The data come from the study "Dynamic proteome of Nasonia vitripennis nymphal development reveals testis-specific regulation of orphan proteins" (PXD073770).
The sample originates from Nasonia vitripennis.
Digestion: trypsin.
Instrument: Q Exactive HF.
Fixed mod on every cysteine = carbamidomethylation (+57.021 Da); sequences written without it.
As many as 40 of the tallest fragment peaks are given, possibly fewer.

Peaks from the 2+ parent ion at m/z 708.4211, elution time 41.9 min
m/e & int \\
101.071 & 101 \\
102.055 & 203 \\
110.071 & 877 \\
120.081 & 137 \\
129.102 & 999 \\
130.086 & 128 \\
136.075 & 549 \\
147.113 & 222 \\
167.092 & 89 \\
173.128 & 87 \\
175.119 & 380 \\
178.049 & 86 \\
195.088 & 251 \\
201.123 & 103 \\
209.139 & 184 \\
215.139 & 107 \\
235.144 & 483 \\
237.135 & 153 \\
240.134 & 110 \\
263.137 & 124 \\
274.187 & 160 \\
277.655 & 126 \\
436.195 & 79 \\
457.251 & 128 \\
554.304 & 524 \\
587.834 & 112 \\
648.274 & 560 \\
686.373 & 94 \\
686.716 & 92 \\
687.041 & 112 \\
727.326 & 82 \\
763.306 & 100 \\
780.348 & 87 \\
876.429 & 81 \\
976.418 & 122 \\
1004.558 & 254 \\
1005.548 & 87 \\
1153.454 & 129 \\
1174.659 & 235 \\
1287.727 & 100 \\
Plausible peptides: {"KLGITESWVVKR": 0.90}
Modifications: none
Precursor error: -1.4 ppm
Explained intensity: 15%
Order not fixed by the main ion series: G3-I4, T5-K11
Ions assigned: 175.119 = y1 | 1004.558 = y8 | 1174.659 = y10 | 587.834 = y10 2+ | 1287.727 = y11 | 102.055 = E immonium